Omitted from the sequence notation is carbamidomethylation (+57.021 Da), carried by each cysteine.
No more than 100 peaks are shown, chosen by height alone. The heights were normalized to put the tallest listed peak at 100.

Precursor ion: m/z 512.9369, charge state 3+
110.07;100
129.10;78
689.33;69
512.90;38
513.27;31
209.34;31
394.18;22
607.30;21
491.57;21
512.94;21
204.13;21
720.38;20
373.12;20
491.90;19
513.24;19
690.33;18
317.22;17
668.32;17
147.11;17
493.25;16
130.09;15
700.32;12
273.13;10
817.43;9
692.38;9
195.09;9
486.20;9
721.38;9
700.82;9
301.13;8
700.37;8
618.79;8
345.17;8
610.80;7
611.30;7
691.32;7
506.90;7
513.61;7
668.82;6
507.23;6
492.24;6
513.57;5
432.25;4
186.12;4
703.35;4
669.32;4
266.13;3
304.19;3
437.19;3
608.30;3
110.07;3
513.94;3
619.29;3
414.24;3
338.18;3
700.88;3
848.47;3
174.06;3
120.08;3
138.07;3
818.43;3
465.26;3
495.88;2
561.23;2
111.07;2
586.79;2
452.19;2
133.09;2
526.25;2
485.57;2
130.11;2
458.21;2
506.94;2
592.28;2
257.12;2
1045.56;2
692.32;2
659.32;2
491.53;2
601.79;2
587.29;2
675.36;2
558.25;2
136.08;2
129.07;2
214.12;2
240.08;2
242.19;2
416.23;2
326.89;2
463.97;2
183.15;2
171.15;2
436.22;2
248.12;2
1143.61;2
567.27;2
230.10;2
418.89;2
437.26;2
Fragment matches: 147.11 y1 | 204.13 y2 | 317.22 y3 | 432.25 y4 | 592.28 y5 | 689.33 y6 | 345.17 y6^2 | 817.43 y7 | 700.37 y13^2 | 195.09 b2 | 266.13 b3 | 394.18 b4 | 493.25 b5 | 607.30 b6 | 720.38 b7 | 848.47 b8 | 610.80 b11^2 | 129.10 y1-H2O | 130.09 y1-NH3 | 186.12 y2-H2O | 414.24 y4-H2O | 248.12 b3-H2O | 703.35 b7-NH3 | 416.23 b8-NH3^2 | 601.79 b11-H2O^2 | 465.26 a5 | 692.38 a7 | 506.94 parent-H2O^3 | 512.94 parent^3 | 129.07 internal GA | 214.12 internal VN | 242.19 internal LK | 257.12 internal GAQ | 373.12 internal PCD | 486.20 internal PCDL | 110.07 Imm-H | 111.07 Imm-H iso1 | 130.11 y1-H2O iso1 | 513.27 parent^3 iso1 | 513.61 parent^3 iso2 | 513.94 parent^3 iso3 | 608.30 b6 iso1 | 611.30 b11^2 iso1 | 690.33 y6 iso1 | 700.88 y13^2 iso1 | 721.38 b7 iso1 | 818.43 y7 iso1
Putative peptide: HGAQVNLKPCDLGK (0.99)
Calculated mass: 1535.7878 Da
Precursor error: +0.7 ppm
Explained intensity: 67%
Species: Cupriavidus necator

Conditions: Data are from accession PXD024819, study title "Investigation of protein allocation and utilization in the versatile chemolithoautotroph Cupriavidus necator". Sample species: Cupriavidus necator H16. Recorded for this sample: strain: H16 (DSM 428); genome: GCA_000009285.2; material: whole cells; setting: chemostat steady state; medium: minimal medium, ammonium limitation (fructose carbon source); dilution rate: 0.25 per hour. The digesting enzyme was trypsin. The peptide ions were fragmented by HCD; the mass spectrometer was Q Exactive HF.